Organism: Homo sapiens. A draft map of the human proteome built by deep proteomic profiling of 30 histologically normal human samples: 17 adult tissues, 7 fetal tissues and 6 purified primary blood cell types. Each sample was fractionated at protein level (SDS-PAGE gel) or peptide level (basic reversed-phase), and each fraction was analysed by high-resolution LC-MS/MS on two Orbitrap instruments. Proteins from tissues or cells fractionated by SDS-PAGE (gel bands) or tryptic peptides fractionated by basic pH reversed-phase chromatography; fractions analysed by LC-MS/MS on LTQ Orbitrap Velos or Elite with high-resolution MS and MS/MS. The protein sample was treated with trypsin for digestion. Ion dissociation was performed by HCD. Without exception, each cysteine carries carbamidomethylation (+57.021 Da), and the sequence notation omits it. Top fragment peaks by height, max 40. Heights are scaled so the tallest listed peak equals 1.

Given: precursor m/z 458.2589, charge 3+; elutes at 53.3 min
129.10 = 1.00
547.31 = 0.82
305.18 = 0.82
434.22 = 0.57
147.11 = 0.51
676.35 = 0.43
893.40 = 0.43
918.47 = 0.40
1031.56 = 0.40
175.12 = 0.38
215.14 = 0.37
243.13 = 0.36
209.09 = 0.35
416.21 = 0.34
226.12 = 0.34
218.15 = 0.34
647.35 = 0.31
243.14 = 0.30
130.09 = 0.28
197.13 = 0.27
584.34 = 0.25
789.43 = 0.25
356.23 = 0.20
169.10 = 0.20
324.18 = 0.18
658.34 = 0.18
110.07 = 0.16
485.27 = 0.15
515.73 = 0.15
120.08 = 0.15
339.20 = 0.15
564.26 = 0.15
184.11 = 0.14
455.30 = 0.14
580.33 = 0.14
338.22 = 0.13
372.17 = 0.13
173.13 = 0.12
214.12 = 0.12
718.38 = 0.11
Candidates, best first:
1. VNKLELELESAK: confident, 99%
Modifications: none
Calculated mass: 1371.7609 Da
Precursor error: -4.4 ppm
Matched intensity: 69%
Bonds covered: 10 of 11
Taxon: Homo sapiens
Precursor neutral mass: 1371.755 Da
Residues whose order the peaks leave open: V1-N2
Peak identities:
y1-H2O	129.10
y1-NH3	130.09
y1	147.11
b2	214.12
int LE-CO	215.14
y2	218.15
int LE	243.13
int NK	243.14
y3	305.18
int NKL	356.23
int ELE	372.17
y4-H2O	416.21
y4	434.22
b4	455.30
int NKLE	485.27
y5	547.31
y10²⁺	580.33
b5	584.34
y6-H2O	658.34
y6	676.35
y7	789.43
y8	918.47
y9	1031.56